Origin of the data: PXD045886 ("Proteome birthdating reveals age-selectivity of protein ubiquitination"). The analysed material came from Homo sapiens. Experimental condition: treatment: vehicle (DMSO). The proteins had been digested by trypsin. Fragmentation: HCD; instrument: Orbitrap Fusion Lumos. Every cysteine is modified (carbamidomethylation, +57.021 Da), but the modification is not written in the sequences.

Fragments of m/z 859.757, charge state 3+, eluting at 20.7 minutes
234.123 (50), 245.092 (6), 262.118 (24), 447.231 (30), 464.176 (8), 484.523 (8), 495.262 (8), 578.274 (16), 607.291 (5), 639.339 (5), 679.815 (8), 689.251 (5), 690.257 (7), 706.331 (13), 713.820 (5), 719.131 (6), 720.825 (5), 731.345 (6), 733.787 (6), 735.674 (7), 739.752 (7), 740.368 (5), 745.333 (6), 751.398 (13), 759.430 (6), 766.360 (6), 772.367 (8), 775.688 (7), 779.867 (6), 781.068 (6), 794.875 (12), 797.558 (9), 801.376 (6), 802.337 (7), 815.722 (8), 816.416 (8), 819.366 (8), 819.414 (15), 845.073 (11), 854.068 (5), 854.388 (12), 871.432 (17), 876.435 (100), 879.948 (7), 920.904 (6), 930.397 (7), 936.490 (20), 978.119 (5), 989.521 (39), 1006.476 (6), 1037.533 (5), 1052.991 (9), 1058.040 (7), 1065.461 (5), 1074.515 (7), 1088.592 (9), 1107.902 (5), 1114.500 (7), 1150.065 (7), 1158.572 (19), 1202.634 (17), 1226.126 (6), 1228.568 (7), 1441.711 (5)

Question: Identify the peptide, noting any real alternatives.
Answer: {"NFSDNQLQEGK(+114.04)NVIGLQMGTNR": "99%"}

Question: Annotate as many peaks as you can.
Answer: 234.123 (a2), 245.092 (b2-NH3), 262.118 (b2), 447.231 (y4), 464.176 (b4), 495.262 (y9^2), 578.274 (y5), 689.251 (b6-NH3), 706.331 (y6), 745.333 (b12^2), 751.398 (y13^2), 794.875 (b13^2), 802.337 (b7-NH3), 819.366 (b7), 819.414 (y7), 871.432 (y15-NH3^2), 876.435 (y8), 879.948 (y15^2), 930.397 (b8-NH3), 936.490 (y16^2), 989.521 (y9), 1088.592 (y10), 1150.065 (y20-NH3^2), 1158.572 (y20^2), 1202.634 (y11)

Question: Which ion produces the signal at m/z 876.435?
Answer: At m/z 876.435: y8, corresponding to the last 8 residues (GLQMGTNR), charge 1+.

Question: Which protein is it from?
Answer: Transgelin-2 (TAGLN2, P37802), residues 161 to 182.